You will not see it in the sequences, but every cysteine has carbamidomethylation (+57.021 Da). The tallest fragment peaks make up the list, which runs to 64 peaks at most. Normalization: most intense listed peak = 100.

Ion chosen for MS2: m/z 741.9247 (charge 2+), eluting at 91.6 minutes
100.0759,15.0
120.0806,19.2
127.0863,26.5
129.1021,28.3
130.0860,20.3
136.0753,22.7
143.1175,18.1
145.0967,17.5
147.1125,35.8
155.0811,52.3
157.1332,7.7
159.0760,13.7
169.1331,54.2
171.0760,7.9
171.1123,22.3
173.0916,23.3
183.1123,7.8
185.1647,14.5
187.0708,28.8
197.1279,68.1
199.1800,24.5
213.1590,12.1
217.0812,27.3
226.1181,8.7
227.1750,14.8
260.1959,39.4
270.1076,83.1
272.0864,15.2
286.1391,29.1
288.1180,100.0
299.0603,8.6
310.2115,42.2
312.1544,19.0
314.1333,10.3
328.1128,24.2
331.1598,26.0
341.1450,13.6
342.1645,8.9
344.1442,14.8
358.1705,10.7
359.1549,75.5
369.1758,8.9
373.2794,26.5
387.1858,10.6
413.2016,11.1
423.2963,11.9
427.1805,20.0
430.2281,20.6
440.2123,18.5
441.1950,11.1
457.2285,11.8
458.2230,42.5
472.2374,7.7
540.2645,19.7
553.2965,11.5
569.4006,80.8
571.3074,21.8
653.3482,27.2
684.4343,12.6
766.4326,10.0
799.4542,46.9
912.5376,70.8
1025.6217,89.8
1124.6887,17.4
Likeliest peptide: ATDAVLLDDPVILK
Match confidence: confident
Other candidates: none
Modifications: none | Formula: C67H115N15O22 | Error: +0.5 ppm | Backbone bonds with an ion: 10 of 13 | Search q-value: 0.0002 | From protein: Bm6484 (Bm6484, A0A0I9N5J6) | Residues: 222-235 | Neutral mass: 1481.835 Da | Residues the ladder does not order: A1-T2, P10-V11
Fragment matches: 129.10 [y1-H2O], 130.09 [y1-NH3], 143.12 [int. AV-CO], 145.10 [a2], 147.11 [y1], 155.08 [b2-H2O], 159.08 [int. DA-CO], 169.13 [int. PV-CO], 171.11 [int. AV], 173.09 [b2], 185.16 [int. VL-CO], 187.07 [int. DA], 197.13 [int. PV], 199.18 [int. LL-CO], 213.16 [int. VL], 217.08 [int. TD], 227.18 [int. LL], 260.20 [y2], 270.11 [b3-H2O], 286.14 [int. DAV], 288.12 [b3], 310.21 [int. PVI], 312.15 [int. DPV], 328.11 [int. DDP], 331.16 [a4], 341.15 [b4-H2O], 344.14 [int. LDD], 359.15 [b4], 373.28 [y3], 387.19 [int. TDAV], 423.30 [int. PVIL], 427.18 [int. DDPV], 430.23 [a5], 440.21 [b5-H2O], 441.20 [int. LDDP], 457.23 [int. LLDD], 458.22 [b5], 553.30 [b6-H2O], 569.40 [y5], 571.31 [b6], 799.45 [y7], 912.54 [y8], 1025.62 [y9], 1124.69 [y10]

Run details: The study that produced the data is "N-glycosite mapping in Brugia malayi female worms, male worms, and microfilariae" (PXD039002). Source species: Brugia malayi. Digest: trypsin. The spectra come from Q Exactive, and fragmentation was by HCD.